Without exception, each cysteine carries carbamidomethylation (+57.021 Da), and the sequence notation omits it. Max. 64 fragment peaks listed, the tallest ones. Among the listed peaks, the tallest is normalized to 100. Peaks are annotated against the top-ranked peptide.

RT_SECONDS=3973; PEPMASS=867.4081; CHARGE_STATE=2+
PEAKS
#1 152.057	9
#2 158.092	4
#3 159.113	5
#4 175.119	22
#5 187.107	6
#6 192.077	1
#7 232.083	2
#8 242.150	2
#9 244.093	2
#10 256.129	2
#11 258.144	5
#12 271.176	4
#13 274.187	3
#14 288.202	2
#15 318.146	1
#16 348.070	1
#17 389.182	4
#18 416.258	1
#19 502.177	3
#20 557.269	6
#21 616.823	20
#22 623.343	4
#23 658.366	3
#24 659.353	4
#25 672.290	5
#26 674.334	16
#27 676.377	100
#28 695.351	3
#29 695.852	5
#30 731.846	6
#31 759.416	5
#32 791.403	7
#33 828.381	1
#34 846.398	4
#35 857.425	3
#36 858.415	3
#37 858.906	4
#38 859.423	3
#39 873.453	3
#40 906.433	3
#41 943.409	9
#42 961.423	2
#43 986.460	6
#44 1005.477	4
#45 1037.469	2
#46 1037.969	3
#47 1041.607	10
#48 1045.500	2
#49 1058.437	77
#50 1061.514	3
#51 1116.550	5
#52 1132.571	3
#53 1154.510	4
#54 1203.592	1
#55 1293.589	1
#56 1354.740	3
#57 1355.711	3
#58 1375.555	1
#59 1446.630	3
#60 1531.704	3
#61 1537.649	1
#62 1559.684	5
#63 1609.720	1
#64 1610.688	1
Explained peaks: 175.12 y1+; 288.20 y2+; 416.26 y4+; 676.38 y6+; 791.40 y7+; 906.43 y8+; 616.82 y11++; 674.33 y12++; 731.85 y13++; 502.18 b5+; 672.29 b7+; 828.38 b8+; 943.41 b9+; 1058.44 b10+; 1559.68 b15+; 158.09 y1-NH3+; 271.18 y2-NH3+; 659.35 y6-NH3+; 1045.50 y9-NH3+; 1116.55 y10-NH3+; 1531.70 a15+; 242.15 GAL internal; 318.15 PYG internal; 389.18 PYGA internal
Putative IDs:
  AAEDDVARDDPYGALR 99%
Intensity explained: 69% | Bonds covered: 10 of 15 | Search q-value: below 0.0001 | Taxon: Ruegeria pomeroyi | Order not fixed by the main ion series: A1-E3, V6-A7, P11-Y12, G13-A14

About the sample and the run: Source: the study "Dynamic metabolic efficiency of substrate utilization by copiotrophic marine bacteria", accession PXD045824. Species in the dataset: Alteromonas macleodii and Ruegeria pomeroyi DSS-3. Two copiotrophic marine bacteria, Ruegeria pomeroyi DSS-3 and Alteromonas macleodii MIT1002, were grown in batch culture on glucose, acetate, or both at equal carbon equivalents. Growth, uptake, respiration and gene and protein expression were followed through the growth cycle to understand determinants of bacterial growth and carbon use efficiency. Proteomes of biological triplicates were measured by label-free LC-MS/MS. Conditions of this sample: strain: DSS-3; material: cells; medium: glucose + acetate. Protease for the digest: trypsin. Measurements were performed with Orbitrap Fusion as the instrument.